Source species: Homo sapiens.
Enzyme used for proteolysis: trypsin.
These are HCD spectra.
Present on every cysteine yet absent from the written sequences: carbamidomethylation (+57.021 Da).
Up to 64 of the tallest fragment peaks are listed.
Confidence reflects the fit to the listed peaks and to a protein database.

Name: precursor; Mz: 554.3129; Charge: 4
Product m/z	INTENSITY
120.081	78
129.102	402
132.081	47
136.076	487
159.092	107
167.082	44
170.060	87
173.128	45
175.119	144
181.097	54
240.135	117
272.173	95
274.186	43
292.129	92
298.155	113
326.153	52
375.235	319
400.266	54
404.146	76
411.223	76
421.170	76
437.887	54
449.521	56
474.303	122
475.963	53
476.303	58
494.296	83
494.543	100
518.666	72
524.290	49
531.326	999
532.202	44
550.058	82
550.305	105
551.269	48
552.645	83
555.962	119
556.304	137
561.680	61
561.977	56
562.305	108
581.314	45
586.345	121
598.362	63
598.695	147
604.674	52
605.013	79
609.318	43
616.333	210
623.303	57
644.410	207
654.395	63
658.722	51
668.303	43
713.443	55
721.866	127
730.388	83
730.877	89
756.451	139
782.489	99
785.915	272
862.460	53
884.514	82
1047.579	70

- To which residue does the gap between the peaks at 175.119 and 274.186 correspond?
  Between the peaks lies a gap of 99.067, matching valine (V), for which the residue mass is 99.068.

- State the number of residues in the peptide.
  Length: 19 residues.

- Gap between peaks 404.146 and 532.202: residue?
  Gap of 128.056 observed, consistent with residue mass 128.059 for glutamine (Q).

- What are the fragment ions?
  imm(Y) 136.076 | y1 175.119 | y2 274.186 | int(YQ) 292.129 | y3 375.235 | b3 404.146 | int(EYQ) 421.170 | y4 474.303 | y13+++ 475.963 | y17++++ 494.296 | y17++++ 13C 494.543 | y14+++ 518.666 | y5 531.326 | b4 532.202 | prec-NH3++++ 550.058 | prec-NH3++++ 13C 550.305 | b9++ 551.269 | y15+++ 561.680 | b14+++ 561.977 | y6 644.410 | y17+++ 658.722 | y13++ 713.443 | b12++ 721.866 | b13++ 785.915 | b15-NH3++ 862.460 | y8-NH3 884.514

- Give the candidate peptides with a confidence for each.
  (pyro)-QEYQEKGVRVLEKLGVTVR
Assignment confidence: high
Competing matches: none